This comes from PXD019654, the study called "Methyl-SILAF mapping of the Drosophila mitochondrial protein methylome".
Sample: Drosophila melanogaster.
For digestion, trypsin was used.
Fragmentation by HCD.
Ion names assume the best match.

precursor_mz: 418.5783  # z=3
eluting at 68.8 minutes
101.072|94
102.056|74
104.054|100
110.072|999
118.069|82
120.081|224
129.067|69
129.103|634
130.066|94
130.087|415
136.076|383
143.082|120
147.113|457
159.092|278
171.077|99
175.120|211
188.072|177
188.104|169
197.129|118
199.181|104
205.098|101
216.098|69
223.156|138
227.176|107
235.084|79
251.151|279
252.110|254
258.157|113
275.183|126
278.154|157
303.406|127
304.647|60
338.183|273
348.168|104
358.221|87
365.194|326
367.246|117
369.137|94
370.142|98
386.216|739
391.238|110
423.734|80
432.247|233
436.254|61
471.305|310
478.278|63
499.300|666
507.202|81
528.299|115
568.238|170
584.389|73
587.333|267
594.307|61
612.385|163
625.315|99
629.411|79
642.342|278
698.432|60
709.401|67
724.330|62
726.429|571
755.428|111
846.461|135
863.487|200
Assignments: y1 +K (147.113), y2 +M (278.154), y3 +I (391.238), y4 +H (528.299), y5 +N (642.342), y6 +L (755.428), b2 +RT (258.157), b3 +Q (386.216), b4 +L (499.300), b5 +L (612.385), b6 +N (726.429), b7 +H (863.487), b7++ (432.247), y1-H2O (129.103), y1-NH3 (130.087), y5-NH3 (625.315), b6-NH3 (709.401), b7-NH3 (846.461), b7-NH3++ (423.734), a3 (358.221), a4 (471.305), a5 (584.389), a6 (698.432), internal LL-CO (199.181), internal HI-CO (223.156), internal LL (227.176), internal HI (251.151), internal NH (252.110), internal LNH (365.194), internal LLNH (478.278), imm Q (101.072), imm M (104.054), imm H (110.072)
First choice: RTQLLNHIMK (confidence 99%)
Modifications: none
Precursor mass error: +4.5 ppm
Share of listed intensity explained: 67%
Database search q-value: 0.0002
Species: Drosophila melanogaster
Observed mass: 1252.713 Da